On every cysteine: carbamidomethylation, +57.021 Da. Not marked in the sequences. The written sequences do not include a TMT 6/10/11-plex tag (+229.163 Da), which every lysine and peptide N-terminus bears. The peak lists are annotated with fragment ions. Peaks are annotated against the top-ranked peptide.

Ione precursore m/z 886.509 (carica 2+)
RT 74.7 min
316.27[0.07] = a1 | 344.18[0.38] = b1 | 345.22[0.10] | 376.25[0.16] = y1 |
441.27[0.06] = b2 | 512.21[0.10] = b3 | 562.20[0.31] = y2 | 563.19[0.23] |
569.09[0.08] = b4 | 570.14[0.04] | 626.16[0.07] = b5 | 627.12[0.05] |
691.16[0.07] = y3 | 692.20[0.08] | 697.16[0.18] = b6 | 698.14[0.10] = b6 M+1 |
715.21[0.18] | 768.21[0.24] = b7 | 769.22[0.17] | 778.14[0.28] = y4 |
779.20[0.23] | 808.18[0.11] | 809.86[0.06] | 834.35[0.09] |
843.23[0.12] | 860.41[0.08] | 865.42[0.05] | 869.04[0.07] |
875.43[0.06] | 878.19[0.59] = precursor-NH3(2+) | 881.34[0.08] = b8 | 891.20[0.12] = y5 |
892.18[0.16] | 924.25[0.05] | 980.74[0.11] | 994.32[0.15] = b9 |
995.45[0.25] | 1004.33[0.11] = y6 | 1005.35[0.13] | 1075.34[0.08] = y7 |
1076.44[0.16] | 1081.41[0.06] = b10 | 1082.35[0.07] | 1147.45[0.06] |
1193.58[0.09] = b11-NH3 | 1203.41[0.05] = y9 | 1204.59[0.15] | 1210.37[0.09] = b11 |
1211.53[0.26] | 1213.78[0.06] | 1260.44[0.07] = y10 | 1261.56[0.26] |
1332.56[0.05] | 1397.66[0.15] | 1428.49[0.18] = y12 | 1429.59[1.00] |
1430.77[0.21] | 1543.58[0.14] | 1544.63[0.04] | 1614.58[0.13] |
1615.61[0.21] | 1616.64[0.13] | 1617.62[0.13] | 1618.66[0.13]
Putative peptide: NPAGGAALLSEWK [almost certain, 99%]
Modifications: only the fixed ones
Monoisotopic mass: 1771.0034 Da
Intensity explained: 40%
Bond coverage: 12 of 12

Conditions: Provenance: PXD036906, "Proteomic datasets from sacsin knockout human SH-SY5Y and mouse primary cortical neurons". This sample is of Mus musculus origin. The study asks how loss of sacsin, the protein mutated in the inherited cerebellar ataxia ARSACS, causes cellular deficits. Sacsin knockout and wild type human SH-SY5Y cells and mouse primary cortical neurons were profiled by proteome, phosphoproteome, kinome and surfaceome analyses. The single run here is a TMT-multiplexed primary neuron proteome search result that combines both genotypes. Proteins were proteolysed with trypsin. How were the ions fragmented? By CID. Low-resolution MS/MS; allow 0.5 m/z on fragment masses.